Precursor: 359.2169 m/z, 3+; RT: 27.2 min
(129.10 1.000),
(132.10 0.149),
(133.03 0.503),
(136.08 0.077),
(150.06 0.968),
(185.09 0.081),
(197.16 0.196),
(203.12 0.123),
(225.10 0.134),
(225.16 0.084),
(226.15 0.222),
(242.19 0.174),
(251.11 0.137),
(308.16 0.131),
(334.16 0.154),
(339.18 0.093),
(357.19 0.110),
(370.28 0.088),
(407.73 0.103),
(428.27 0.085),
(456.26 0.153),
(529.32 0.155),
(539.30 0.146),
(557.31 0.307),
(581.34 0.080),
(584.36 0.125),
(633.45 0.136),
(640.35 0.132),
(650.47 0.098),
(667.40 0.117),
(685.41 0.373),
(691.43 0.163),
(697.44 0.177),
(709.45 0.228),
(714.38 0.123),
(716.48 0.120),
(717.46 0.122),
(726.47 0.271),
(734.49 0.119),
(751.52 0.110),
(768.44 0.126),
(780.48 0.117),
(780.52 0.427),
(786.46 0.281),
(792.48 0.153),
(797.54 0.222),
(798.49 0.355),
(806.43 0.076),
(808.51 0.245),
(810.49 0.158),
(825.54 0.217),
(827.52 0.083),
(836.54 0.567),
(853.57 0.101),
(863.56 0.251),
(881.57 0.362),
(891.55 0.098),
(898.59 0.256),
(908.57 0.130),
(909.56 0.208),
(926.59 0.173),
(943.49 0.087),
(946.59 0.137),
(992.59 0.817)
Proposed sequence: KLKPKMVTM, probability 99%
Monoisotopic mass: 1074.6293 Da
Precursor mass error: -0.4 ppm
Bonds covered: 5 of 8
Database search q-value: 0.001
Protein: Spermine synthase (SMS, P52788)
Residues: 210-218
Fragment assignments: [(150.06, "y1"), (557.31, "int. PKMVT"), (726.47, "b6"), (898.59, "a8"), (808.51, "b7-NH3"), (709.45, "b6-NH3"), (797.54, "a7"), (825.54, "b7"), (909.56, "b8-NH3"), (242.19, "b2"), (926.59, "b8"), (456.26, "int. PKMV"), (251.11, "y2"), (908.57, "b8-H2O"), (370.28, "b3"), (225.16, "b2-NH3")]

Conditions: The specimen is from Homo sapiens. Enzyme: none (no digestion step). Data were collected on Orbitrap Fusion Lumos.